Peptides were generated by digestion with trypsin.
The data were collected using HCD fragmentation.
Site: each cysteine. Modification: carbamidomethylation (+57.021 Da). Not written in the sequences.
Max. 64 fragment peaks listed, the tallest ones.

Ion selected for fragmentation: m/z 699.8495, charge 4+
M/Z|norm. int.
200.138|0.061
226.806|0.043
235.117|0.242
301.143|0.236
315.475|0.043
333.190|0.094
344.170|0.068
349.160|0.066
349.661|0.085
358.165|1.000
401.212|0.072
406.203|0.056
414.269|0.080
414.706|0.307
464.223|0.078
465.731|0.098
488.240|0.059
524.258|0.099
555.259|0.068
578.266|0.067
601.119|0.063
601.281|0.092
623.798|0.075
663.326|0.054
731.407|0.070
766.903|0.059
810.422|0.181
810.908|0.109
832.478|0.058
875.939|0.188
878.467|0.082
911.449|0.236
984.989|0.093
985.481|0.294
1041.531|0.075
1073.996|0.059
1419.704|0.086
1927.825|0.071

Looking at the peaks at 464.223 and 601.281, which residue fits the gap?
A gap of 137.058 fits histidine (H), residue mass 137.059.

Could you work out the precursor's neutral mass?
2795.369 Da, found by subtracting 1.00728 from the m/z and multiplying the difference by 4.

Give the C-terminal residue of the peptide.
K, lysine.

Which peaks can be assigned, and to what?
333.190 y2+ +WK
1419.704 y11+
766.903 y12++ +L
810.422 y13++ +S
875.939 y14++ +M
911.449 y15++ +A
984.989 y16++ +F
1041.531 y17++ +L
235.117 b2+ +HP
464.223 b4+ +TQ
601.281 b5+ +H
301.143 b5++
358.165 b6++ +N
414.706 b7++ +L
488.240 b8++ +F
349.160 b6-H2O++
623.798 b11-H2O++
578.266 int(PTQHN)

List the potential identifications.
  HPTQHNLFAMSLFGDRIFYSTWK [high]

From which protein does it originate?
Pro-epidermal growth factor (EGF, P01133), residues 243 to 265.

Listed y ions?
y2, y11, y12, y13, y14, y15, y16 and y17.